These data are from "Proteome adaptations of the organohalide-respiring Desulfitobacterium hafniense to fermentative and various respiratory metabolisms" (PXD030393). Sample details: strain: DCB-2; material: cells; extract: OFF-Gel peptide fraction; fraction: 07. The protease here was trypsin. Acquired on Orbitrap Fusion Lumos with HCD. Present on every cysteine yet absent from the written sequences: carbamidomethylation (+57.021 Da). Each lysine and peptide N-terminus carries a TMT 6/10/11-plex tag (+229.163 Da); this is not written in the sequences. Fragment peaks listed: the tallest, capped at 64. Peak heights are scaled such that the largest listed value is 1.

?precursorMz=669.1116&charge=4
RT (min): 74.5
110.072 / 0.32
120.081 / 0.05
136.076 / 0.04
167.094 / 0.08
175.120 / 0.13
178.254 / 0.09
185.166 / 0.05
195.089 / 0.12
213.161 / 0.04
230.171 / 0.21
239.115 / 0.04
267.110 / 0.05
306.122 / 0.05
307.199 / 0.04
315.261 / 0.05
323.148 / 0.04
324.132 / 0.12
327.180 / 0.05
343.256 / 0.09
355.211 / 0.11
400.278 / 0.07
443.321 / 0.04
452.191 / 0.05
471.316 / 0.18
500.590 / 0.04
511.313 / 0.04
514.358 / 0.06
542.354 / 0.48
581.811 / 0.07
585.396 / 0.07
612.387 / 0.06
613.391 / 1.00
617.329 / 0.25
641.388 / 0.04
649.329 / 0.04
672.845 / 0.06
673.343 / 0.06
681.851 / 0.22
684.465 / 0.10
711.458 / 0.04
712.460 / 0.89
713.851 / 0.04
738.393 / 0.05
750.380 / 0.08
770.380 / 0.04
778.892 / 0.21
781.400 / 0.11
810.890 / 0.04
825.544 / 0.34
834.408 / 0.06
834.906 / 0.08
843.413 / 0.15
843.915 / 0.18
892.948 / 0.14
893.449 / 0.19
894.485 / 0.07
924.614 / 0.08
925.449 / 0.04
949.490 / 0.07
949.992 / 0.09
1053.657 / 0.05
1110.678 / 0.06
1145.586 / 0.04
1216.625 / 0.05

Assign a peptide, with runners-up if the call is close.
* LGAAAVIVEGHEAGGHLGTERPM(+15.99)R	secure, 99%

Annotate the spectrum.
110.07 [H immonium]; 167.09 [GH-CO internal]; 175.12 [y1]; 185.17 [VI-CO internal]; 195.09 [GH internal]; 213.16 [VI internal]; 230.17 [tag ion]; 239.12 [HE-CO internal]; 267.11 [HE internal]; 306.12 [EGH-H2O internal]; 315.26 [a1]; 323.15 [AGGH internal]; 324.13 [EGH internal]; 343.26 [b1]; 355.21 [y3-CH4SO]; 400.28 [b2]; 443.32 [a3]; 471.32 [b3]; 511.31 [y4-CH4SO]; 514.36 [a4]; 542.35 [b4]; 585.40 [a5]; 613.39 [b5]; 617.33 [y12-CH4SO^2]; 649.33 [y12^2]; 681.85 [y13-CH4SO^2]; 684.47 [a6]; 712.46 [b6]; 713.85 [y13^2]; 778.89 [y15-CH4SO^2]; 810.89 [y15^2]; 825.54 [b7]; 924.61 [b8]; 1053.66 [b9]; 1110.68 [b10]

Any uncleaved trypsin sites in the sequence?
Missed cleavages: none.